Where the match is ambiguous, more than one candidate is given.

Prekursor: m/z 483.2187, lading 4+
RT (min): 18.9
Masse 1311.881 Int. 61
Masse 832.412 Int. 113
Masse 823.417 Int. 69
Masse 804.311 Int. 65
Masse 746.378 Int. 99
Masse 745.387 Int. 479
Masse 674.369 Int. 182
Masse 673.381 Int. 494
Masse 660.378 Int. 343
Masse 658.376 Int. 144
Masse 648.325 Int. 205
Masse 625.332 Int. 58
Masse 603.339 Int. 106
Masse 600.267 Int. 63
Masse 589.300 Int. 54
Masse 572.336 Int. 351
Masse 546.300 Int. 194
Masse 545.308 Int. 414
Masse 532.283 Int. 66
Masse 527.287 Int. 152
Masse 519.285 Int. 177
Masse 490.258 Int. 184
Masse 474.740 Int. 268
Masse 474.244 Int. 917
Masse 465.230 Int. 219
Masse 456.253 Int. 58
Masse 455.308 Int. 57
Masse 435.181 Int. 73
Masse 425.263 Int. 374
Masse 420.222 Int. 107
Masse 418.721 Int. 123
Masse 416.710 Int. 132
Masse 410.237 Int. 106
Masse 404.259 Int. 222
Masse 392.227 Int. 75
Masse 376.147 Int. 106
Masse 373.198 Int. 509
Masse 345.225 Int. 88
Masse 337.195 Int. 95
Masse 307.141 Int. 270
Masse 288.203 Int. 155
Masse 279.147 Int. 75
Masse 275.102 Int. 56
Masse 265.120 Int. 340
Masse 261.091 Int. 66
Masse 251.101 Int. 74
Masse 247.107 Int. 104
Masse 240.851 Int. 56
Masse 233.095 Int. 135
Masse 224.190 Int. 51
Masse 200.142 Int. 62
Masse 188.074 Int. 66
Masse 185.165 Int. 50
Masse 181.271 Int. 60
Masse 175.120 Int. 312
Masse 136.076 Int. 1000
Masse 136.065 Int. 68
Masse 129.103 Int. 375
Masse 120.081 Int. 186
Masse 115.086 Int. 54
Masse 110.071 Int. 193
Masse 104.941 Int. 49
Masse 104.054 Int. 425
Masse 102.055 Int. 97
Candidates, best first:
1. MEWHYTSYSPEDTRK, secure, 99%
Modified residues: none | Theoretical neutral mass: 1928.8363 Da | Error: +4.9 ppm | Explained intensity: 35% | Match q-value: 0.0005 | Protein: tRNA threonylcarbamoyladenosine biosynthesis protein TsaE (DEACI_0622, A0A8S0Y2E8) | Location: 1-15 | Species: Acididesulfobacillus acetoxydans | Observed mass: 1928.846 Da
Fragment ions: immonium Y at 136.076 | y6²⁺ at 373.198 | y6 at 745.387 | immonium M at 104.054 | y1-H2O at 129.103 | y3 at 404.259 | y5 at 648.325 | immonium H at 110.071 | y4 at 519.285 | a2 at 233.095 | y7²⁺ at 416.710 | y7 at 832.412 | immonium E at 102.055 | b2 at 261.091 | y14³⁺ at 600.267

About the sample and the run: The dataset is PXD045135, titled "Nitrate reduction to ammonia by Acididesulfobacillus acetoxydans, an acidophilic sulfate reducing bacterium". Source organism: Acididesulfobacillus acetoxydans. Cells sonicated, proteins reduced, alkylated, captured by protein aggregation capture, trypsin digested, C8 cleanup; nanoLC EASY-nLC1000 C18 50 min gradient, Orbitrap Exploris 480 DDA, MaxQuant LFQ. Proteins were proteolysed with trypsin. Recorded with HCD fragmentation (instrument: Orbitrap Exploris 480).